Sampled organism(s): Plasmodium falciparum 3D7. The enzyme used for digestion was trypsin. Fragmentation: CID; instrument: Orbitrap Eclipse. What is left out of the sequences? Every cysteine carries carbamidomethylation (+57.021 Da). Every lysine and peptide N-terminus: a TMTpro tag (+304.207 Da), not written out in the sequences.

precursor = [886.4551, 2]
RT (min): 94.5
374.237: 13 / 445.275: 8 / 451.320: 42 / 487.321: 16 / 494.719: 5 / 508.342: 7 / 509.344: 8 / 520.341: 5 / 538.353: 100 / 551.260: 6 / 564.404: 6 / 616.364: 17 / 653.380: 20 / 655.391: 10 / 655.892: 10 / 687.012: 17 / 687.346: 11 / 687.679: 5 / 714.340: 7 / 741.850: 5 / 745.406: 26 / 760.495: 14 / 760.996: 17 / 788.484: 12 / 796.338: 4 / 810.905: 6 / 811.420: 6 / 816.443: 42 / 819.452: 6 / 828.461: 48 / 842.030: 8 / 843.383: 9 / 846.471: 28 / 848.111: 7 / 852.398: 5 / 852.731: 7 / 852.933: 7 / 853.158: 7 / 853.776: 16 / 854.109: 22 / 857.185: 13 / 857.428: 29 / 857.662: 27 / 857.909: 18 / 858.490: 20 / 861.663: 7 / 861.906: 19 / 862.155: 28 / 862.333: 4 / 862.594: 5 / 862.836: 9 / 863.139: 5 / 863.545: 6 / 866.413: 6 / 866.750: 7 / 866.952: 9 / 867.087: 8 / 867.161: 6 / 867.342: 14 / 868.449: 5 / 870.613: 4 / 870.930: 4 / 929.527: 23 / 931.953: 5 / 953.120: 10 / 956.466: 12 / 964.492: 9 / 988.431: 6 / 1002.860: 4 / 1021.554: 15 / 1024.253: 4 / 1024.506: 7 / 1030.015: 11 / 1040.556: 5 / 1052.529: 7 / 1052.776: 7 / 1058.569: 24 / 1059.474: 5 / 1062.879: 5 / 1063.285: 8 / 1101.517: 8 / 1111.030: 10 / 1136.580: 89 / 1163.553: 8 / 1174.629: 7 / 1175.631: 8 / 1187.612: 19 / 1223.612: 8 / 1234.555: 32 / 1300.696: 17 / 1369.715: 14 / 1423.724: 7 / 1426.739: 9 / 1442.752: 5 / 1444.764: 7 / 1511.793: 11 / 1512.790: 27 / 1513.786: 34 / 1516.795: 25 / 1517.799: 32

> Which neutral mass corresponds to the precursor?
Subtract 1.00728 from the m/z and multiply the result by 2: 1770.896 Da.

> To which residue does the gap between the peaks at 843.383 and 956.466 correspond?
The difference is 113.083, which corresponds to leucine or isoleucine (L/I), residue mass 113.084.

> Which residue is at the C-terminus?
Lysine, i.e. K.

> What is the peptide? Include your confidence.
1. S[+79.9663]IEEIYDSK, probability 0.99

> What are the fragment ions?
451.320 = y(1)+, 487.321 = b(2)-H3PO4+, 520.341 = y(2)-H2O+, 538.353 = y(2)+, 616.364 = b(3)-H3PO4+, 653.380 = y(3)+, 714.340 = b(3)+, 745.406 = b(4)-H3PO4+, 816.443 = y(4)+, 843.383 = b(4)+, 858.490 = b(5)-H3PO4+, 929.527 = y(5)+, 956.466 = b(5)+, 1021.554 = b(6)-H3PO4+, 1040.556 = y(6)-H2O+, 1058.569 = y(6)+, 1101.517 = b(6)-H2O+, 1136.580 = b(7)-H3PO4+, 1187.612 = y(7)+, 1223.612 = b(8)-H3PO4+, 1234.555 = b(7)+, 1300.696 = y(8)+

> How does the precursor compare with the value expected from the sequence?
That is an error of +1.0 ppm, since the calculated m/z is 886.4542.

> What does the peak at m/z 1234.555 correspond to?
m/z 1234.555: b(7)+, the first 7 residues (SIEEIYD), charge 1+.

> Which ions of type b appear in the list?
b3, b4, b5 and b7.

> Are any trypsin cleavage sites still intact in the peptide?
None present.